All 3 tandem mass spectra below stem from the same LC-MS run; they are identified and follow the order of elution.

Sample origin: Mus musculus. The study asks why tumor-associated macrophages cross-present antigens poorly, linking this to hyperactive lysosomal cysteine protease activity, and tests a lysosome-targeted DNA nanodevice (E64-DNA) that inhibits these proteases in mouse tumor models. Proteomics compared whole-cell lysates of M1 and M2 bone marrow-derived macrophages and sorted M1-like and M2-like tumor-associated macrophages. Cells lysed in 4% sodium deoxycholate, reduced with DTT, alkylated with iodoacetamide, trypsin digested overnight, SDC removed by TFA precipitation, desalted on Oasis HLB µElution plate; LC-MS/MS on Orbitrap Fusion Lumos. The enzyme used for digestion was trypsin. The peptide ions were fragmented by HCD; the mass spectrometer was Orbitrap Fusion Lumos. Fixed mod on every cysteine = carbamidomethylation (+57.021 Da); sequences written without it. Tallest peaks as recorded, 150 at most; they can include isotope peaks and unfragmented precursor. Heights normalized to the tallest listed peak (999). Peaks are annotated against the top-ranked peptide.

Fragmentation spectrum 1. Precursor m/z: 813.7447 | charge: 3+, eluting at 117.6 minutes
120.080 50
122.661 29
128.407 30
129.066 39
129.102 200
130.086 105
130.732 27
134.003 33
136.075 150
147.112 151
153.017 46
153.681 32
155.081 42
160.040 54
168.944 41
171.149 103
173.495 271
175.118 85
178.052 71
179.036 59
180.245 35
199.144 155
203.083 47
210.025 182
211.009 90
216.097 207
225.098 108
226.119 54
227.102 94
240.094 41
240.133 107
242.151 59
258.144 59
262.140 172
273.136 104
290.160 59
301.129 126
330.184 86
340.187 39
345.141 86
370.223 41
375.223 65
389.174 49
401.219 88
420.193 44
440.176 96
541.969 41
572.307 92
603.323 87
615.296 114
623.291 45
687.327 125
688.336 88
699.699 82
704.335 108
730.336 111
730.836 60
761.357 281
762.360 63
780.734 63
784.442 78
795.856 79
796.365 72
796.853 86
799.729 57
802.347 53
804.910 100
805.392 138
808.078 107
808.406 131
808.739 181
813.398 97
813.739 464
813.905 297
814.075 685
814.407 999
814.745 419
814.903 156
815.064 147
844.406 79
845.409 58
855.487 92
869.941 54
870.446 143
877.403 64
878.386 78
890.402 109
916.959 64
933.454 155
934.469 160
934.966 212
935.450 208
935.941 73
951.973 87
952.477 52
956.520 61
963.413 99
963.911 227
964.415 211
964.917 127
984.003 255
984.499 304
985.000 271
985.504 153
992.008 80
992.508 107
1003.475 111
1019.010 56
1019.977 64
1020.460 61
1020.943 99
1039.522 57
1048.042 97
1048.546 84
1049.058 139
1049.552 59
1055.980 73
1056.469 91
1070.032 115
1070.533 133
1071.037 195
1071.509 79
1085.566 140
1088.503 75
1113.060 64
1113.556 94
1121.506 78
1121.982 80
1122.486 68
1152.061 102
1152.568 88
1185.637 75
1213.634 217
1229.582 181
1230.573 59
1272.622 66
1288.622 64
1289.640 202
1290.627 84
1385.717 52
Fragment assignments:
147.11  y1
262.14  y2
375.22  y3
870.45  y7
869.94  y14++
934.47  y15++
984.00  y16++
1048.04  y17++
216.10  b2
345.14  b3
572.31  b5
129.10  y1-H2O
130.09  y1-NH3
1039.52  y17-NH3++
808.08  p-NH3+++
813.74  p+++
120.08  imm(F)
136.08  imm(Y)
808.41  p-NH3+++ M+1
808.74  p-NH3+++ M+2
814.08  p+++ M+1
814.41  p+++ M+2
814.75  p+++ M+3
934.97  y15++ M+1
984.50  y16++ M+1
985.00  y16++ M+2
985.50  y16++ M+3
1048.55  y17++ M+1
Sequences that fit: {"TNEKVELQELNDRFANYIDK": 0.90}
Cleavages seen: 9 of 19
Protein: Vimentin (Vim, P20152)

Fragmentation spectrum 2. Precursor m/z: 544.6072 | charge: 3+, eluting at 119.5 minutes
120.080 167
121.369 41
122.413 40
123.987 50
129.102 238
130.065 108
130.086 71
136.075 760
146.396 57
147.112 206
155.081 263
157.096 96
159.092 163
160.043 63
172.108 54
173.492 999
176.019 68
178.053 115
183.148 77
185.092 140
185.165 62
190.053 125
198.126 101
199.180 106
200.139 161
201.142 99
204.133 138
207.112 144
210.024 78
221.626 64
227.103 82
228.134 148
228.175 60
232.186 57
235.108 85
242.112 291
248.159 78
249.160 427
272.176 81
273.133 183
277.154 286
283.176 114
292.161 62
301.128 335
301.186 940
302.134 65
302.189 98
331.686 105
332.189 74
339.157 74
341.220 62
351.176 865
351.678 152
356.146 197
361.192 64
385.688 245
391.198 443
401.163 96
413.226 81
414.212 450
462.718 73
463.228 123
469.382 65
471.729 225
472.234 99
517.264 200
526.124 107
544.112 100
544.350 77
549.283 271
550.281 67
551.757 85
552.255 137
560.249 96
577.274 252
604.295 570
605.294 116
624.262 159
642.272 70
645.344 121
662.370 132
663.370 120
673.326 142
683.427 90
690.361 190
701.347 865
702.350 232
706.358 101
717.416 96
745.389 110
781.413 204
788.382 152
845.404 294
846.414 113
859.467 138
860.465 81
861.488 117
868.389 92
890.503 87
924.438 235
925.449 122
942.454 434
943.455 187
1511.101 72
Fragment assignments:
147.11  y1
204.13  y2
301.19  y3
517.26  y5
604.30  y6
701.35  y7
351.18  y7++
788.38  y8
845.40  y9
942.45  y10
471.73  y10++
277.15  b2
391.20  b3
577.27  b4
690.36  b5
129.10  y1-H2O
130.09  y1-NH3
283.18  y3-H2O
385.69  y8-H2O++
924.44  y10-H2O
462.72  y10-H2O++
560.25  b4-NH3
673.33  b5-NH3
249.16  a2
549.28  a4
662.37  a5
155.08  int(PG)
157.10  int(SP-CO)
185.09  int(SP)
200.14  int(LN-CO)
227.10  int(EP)
228.13  int(LN)
242.11  int(PGS)
273.13  int(NW-CO)
301.13  int(NW)
414.21  int(LNW)
136.08  imm(Y)
159.09  imm(W)
302.13  int(NW) M+1
302.19  y3 M+1
351.68  y7++ M+1
472.23  y10++ M+1
605.29  y6 M+1
702.35  y7 M+1
846.41  y9 M+1
925.45  y10-H2O M+1
943.46  y10 M+1
Sequences that fit: {"YLNWLPGSPSSEPGK": 0.99}
Cleavages seen: 12 of 14
Protein: Macrophage mannose receptor 1 (Mrc1, Q61830)

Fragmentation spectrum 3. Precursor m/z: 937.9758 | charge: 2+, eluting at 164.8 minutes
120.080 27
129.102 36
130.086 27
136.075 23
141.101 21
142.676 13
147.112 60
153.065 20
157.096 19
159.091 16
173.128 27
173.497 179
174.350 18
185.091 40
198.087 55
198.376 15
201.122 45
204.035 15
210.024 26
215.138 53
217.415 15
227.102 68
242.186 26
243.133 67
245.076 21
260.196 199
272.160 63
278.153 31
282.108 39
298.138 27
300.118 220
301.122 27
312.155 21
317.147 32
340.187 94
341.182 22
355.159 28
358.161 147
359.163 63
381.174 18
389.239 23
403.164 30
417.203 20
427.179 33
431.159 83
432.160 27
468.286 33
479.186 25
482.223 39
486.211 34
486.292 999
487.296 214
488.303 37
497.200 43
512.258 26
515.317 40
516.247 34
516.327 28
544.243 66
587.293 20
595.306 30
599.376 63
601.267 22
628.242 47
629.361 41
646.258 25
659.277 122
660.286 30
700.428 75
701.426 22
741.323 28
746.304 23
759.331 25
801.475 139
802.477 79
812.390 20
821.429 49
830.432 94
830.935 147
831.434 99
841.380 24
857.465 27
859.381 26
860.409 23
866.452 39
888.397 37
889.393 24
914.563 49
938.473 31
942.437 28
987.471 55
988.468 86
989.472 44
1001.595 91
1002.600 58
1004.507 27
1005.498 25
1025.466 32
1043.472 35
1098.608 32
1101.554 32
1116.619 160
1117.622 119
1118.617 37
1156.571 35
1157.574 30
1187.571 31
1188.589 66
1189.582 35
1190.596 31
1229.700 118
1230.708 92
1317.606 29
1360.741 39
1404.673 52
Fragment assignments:
147.11  y1
260.20  y2
389.24  y3
486.29  y4
599.38  y5
700.43  y6
801.48  y7
914.56  y8
1001.60  y9
1116.62  y10
1229.70  y11
1360.74  y12
830.43  y15++
646.26  b7
759.33  b8
129.10  y1-H2O
130.09  y1-NH3
242.19  y2-H2O
468.29  y4-H2O
1098.61  y10-H2O
821.43  y15-H2O++
198.09  b3-H2O
497.20  b6-H2O
628.24  b7-H2O
741.32  b8-H2O
157.10  int(PS-CO)
173.13  int(SL-CO)
185.09  int(PS)
201.12  int(SL)
215.14  int(LT)
227.10  int(PE)
282.11  int(PSD-H2O)
300.12  int(PSD)
340.19  int(IPE)
431.16  int(PSDM)
544.24  int(PSDML)
301.12  int(PSD) M+1
432.16  int(PSDM) M+1
487.30  y4 M+1
488.30  y4 M+2
701.43  y6 M+1
802.48  y7 M+1
830.94  y15++ M+1
831.43  y15++ M+2
1002.60  y9 M+1
1117.62  y10 M+1
1118.62  y10 M+2
1230.71  y11 M+1
Sequences that fit: {"GSAPSDMLDSLTTIPELK": 0.99}
Cleavages seen: 13 of 17
Protein: Fermitin family homolog 3 (Fermt3, Q8K1B8)
Another precursor seems to contribute: LEDLSESIVNDFAYMK (2+), giving b2 243.13, y2 278.15, b3 358.16, y4 512.26, y7 888.40, y10 1187.57